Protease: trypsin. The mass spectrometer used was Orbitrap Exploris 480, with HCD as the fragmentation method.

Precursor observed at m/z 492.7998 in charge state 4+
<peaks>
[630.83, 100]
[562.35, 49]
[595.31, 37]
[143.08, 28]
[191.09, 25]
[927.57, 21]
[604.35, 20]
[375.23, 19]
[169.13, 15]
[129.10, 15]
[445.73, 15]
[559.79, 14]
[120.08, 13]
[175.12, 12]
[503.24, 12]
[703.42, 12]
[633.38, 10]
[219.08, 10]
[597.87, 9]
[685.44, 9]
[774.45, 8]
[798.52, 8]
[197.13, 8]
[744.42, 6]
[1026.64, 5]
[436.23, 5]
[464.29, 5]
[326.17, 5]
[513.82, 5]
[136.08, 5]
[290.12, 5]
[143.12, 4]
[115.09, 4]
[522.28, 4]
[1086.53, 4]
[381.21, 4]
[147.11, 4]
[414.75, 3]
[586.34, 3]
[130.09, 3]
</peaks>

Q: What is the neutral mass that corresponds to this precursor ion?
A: It comes to 1967.170 Da, via (m/z − 1.00728) × 4.

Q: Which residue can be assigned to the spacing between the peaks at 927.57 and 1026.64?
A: The gap is 99.07, which matches valine (V), residue mass 99.07.

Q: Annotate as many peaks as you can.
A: 120.08 -> immonium F, 129.10 -> y(1)-18, 130.09 -> y(1)-17, 147.11 -> y(1), 326.17 -> internal PVE, 375.23 -> y(10)(3+), 464.29 -> y(8)(2+), 513.82 -> y(9)(2+), 562.35 -> y(10)(2+), 586.34 -> b(6)-18, 597.87 -> y(11)(2+), 604.35 -> b(6), 633.38 -> y(12)(2+), 685.44 -> y(6), 703.42 -> b(7), 774.45 -> b(8), 798.52 -> y(7), 927.57 -> y(8), 1026.64 -> y(9)

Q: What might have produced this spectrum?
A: {"KIGTFGVAAPVEIARPITK": 0.99}